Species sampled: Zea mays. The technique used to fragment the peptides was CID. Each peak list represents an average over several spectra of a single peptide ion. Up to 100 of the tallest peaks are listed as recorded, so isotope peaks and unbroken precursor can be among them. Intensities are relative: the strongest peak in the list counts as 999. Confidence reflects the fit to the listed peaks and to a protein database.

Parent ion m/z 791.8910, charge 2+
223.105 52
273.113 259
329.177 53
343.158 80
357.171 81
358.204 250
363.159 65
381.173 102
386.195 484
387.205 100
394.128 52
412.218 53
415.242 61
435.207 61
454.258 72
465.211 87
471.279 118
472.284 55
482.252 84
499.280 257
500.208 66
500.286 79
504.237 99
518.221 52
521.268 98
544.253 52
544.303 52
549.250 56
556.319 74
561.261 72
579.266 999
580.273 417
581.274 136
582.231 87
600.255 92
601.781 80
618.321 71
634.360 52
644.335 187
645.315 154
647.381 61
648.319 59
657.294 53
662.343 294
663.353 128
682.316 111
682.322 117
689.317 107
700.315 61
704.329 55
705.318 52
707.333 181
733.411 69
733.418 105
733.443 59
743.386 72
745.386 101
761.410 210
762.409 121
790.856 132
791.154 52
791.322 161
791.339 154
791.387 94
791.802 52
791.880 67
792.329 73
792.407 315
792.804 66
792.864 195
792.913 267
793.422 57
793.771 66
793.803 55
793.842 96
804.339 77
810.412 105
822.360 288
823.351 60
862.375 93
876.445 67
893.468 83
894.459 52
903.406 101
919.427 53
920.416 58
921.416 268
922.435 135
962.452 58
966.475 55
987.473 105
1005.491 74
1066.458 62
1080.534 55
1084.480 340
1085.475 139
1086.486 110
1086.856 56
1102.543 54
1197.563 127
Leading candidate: ASNLIYVDQPTGTGF
ID confidence: 99%
Runners-up: none found
PTMs: none | Monoisotopic mass: 1581.7675 Da | Order not fixed by the main ion series: A1-N3, P10-T11, G12-T13, G14-F15
Identified fragments:
223.11: y2
273.11: b3
343.16: internal VDQ
357.17: internal PTGT
358.20: a4
363.16: y4-H2O
381.17: y4
386.20: b4
387.21: b4 isotope
471.28: a5
472.28: a5 isotope
482.25: b5-NH3
499.28: b5
500.29: b5 isotope
561.26: y6-H2O
579.27: y6
580.27: y6 isotope
581.27: y6 2nd isotope
644.34: b6-H2O
645.32: b6-NH3
662.34: b6
663.35: b6 isotope
689.32: y7-H2O
707.33: y7
733.42: a7
743.39: b7-H2O
761.41: b7
762.41: b7 isotope
791.88: precursor 2+
804.34: y8-H2O
822.36: y8
823.35: y8 isotope
876.45: b8
903.41: y9-H2O
921.42: y9
987.47: b9-NH3
1066.46: y10-H2O
1084.48: y10
1085.48: y10 isotope
1086.49: y10 2nd isotope
1197.56: y11